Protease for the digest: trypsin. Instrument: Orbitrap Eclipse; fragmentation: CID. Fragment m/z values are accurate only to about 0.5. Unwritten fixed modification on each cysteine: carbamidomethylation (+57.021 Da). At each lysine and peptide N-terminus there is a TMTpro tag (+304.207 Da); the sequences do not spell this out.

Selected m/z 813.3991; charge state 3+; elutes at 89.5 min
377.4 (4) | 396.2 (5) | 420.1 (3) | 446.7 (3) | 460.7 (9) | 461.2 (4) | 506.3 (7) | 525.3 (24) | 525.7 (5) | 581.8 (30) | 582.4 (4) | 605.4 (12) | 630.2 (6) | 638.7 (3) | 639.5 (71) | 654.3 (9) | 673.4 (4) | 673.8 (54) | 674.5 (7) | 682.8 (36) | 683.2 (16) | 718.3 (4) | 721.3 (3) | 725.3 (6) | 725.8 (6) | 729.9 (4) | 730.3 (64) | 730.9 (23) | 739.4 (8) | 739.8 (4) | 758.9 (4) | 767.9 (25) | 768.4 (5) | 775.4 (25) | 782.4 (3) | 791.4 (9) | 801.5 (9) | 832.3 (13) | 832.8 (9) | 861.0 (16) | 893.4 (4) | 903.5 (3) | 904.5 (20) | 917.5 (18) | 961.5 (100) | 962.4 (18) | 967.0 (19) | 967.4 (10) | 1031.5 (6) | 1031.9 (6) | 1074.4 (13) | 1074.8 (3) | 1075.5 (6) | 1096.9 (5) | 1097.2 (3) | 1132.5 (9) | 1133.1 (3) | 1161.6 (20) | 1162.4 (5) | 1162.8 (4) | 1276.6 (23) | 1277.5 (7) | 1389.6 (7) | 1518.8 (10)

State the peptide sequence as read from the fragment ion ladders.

Neutral precursor mass: 2437.175 Da, from m/z 813.3991 at charge 3+.

The y-ion series, read from the C-terminus, with a start of 19.018 (water plus a proton):
y ion 506.3: +487.3 = a gap, left open
y ion 605.4: +99.1 = V
y ion 718.3: +112.9 = L/I
y ion 775.4: +57.1 = G
y ion 904.5: +129.1 = E
y ion 961.5: +57.0 = G
y ion 1074.4: +112.9 = L/I
y ion 1161.6: +87.2 = S
y ion 1276.6: +115.0 = D
y ion 1389.6: +113.0 = L/I
y ion 1518.8: +129.2 = E
Delta (MH+ - last y): 919.4 = a gap, left open

b series (read from the N-terminus; start 1.007, a proton):
b1 420.1: +419.1 = D with the terminal +304.21
b3 654.3: +234.2 = maybe A + Y, or F + S, or H + P, or M(+15.99) + S; order not shown
b4 791.4: +137.1 = H

Between the cleavages of b 791.4 and y 1518.8, by the precursor mass: 129.0 = E

From these steps alone: D<234.2>HEELDSLGEGLV<487.3>. Leu and Ile weigh the same, so both are written L.

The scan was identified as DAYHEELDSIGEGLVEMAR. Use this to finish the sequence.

AY weighs 234.100, for the gap of 234.2.
EMAR weighs 487.221, for the gap of 487.3.
Total: 2437.176 Da calculated, 2437.175 Da from the precursor.

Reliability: confident
Ions assigned: 506.3 [y4+], 605.4 [y5+], 718.3 [y6+], 775.4 [y7+], 904.5 [y8+], 961.5 [y9+], 1074.4 [y10+], 1161.6 [y11+], 1276.6 [y12+], 638.7 [y12++], 1389.6 [y13+], 1518.8 [y14+], 420.1 [b1+], 654.3 [b3+], 791.4 [b4+], 396.2 [b4++], 460.7 [b5++], 525.3 [b6++], 682.8 [b9++], 739.4 [b10++], 767.9 [b11++], 832.3 [b12++], 861.0 [b13++], 917.5 [b14++], 967.0 [b15++], 1097.2 [b17++], 1132.5 [b18++], 730.3 [b10-H2O++], 758.9 [b11-H2O++], 673.8 [y18+++ or b9-H2O++], 962.4 [y9+ 13C]